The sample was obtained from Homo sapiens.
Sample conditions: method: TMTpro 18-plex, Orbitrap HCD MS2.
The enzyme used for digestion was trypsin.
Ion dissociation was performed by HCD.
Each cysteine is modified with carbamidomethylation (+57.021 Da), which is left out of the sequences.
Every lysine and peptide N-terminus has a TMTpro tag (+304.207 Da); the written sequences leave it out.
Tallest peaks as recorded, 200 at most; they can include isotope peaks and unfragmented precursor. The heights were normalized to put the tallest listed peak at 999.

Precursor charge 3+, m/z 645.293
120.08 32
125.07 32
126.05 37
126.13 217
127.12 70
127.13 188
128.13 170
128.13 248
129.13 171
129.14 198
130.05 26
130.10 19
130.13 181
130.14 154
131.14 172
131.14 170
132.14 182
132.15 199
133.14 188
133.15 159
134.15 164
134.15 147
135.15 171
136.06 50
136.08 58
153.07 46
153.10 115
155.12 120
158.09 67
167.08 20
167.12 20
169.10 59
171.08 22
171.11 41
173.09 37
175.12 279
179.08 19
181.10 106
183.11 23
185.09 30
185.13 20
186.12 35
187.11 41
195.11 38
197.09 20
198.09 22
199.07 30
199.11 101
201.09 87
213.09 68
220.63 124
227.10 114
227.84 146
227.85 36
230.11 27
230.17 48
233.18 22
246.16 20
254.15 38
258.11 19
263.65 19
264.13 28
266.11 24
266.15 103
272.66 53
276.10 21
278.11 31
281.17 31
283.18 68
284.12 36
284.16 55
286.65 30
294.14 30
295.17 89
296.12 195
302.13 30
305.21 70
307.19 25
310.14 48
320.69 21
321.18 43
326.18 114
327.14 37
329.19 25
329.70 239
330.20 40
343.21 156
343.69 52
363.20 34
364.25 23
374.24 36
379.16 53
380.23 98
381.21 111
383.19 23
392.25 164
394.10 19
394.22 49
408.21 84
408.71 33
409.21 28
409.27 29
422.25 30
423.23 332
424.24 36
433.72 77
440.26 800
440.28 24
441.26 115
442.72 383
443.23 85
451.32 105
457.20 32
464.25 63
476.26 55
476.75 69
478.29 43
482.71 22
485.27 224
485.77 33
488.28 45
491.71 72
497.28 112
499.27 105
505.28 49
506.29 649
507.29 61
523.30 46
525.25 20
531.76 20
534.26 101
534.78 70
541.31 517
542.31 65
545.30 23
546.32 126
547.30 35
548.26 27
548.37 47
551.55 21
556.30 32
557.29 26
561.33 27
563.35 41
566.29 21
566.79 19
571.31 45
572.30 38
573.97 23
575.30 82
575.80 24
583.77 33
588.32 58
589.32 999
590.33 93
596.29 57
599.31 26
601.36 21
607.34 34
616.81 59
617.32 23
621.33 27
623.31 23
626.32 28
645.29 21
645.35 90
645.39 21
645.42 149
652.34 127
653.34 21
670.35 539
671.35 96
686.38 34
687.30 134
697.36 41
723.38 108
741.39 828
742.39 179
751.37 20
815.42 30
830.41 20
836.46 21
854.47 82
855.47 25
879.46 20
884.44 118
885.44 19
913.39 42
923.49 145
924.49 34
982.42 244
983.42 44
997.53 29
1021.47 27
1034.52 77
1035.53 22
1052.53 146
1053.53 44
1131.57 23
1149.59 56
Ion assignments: 589.32 [b3-H3PO4] | 741.39 [y7] | 440.26 [y4] | 506.29 [b2] | 670.35 [y6] | 541.31 [y5] | 423.23 [y4-NH3] | 175.12 [y1] | 128.13 [reporter] | 982.42 [b6-H3PO4] | 126.13 [reporter] | 132.15 [reporter] | 129.14 [reporter] | 127.13 [reporter] | 133.14 [reporter] | 132.14 [reporter] | 130.13 [reporter] | 742.39 [y7 isotope] | 131.14 [reporter] | 129.13 [reporter] | 135.15 [reporter] | 131.14 [reporter] | 128.13 [reporter] | 134.15 [reporter] | 392.25 [b1] | 133.15 [reporter] | 343.21 [y3] | 130.14 [reporter] | 134.15 [reporter] | 1052.53 [y10-H3PO4] | 923.49 [y9-H3PO4] | 687.30 [b3] | 652.34 [y6-H2O] | 220.63 [y4(2+)] | 441.26 [y4 isotope] | 227.10 [int(PE)] | 326.18 [y3-NH3] | 723.38 [y7-H2O] | 181.10 [int(TP-H2O)] | 266.15 [int(PPA)] | 199.11 [int(TP)] | 671.35 [y6 isotope] | 590.33 [b3-H3PO4 isotope] | 201.09 [int(AE)] | 575.30 [y11-H3PO4(2+)] | 854.47 [y8] | 127.12 [reporter] | 305.21 [cleaved tag] | 158.09 [y1-NH3] | 542.31 [y5 isotope] | 507.29 [b2 isotope] | 169.10 [int(PA)] | 1149.59 [y11-H3PO4] | 523.30 [y5-H2O] | 488.28 [b2-H2O] | 1053.53 [y10-H3PO4 isotope] | 983.42 [b6-H3PO4 isotope] | 478.29 [a2] | 913.39 [b5] | 171.11 [int(TP-CO)] | 195.11 [int(PP)] | 173.09 [int(AE-CO)] | 284.12 [int(AET-H2O)] | 424.24 [y4-NH3 isotope] | 924.49 [y9-H3PO4 isotope] | 686.38 [b4-H3PO4] | 815.42 [b5-H3PO4] | 302.13 [int(AET)] | 422.25 [y4-H2O] | 1021.47 [y9] | 855.47 [y8 isotope] | 575.80 [y11-H3PO4(2+) isotope] | 364.25 [a1] | 836.46 [y8-H2O] | 645.29 [precursor(3+)] | 653.34 [y6-H2O isotope] | 246.16 [y2] | 185.13 [int(IA)] | 167.12 [int(PP-CO)] | 394.10 [int(PES(+79.97))]
Matches:
#1 SNT(+79.97)PES(+79.97)IAETPPAR: 99%
Mods: phosphorylation on T3 and phosphorylation on S6 | Monoisotopic mass: 1932.8556 Da | Intensity explained: 65% | Cleavages seen: 12 of 13 | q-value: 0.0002 | Protein: Insulin receptor substrate 2 (IRS2, Q9Y4H2) | Organism: Homo sapiens